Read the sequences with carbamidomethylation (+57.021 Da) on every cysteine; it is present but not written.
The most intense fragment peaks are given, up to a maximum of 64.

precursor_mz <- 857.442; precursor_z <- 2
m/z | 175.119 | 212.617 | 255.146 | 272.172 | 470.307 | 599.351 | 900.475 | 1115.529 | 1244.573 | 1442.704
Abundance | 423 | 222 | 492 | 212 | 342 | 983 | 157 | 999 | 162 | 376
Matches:
#1 ATGEREAVSVDEVVPR 0.90
Mods: none
Bond coverage: 5 of 15
Order not shown by the fragments: A1-V8, S9-D11
Peak labels: 175.119 is y1, 272.172 is y2, 470.307 is y4, 599.351 is y5, 900.475 is y8, 1115.529 is b11, 1244.573 is b12, 1442.704 is b14, 255.146 is y2-NH3

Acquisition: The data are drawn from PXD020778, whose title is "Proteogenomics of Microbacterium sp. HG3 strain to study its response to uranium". Source species: Microbacterium sp. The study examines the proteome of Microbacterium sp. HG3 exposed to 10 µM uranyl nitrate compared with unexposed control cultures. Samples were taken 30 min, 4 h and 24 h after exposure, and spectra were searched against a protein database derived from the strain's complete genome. Protease: trypsin. The instrument in this experiment was Q Exactive HF.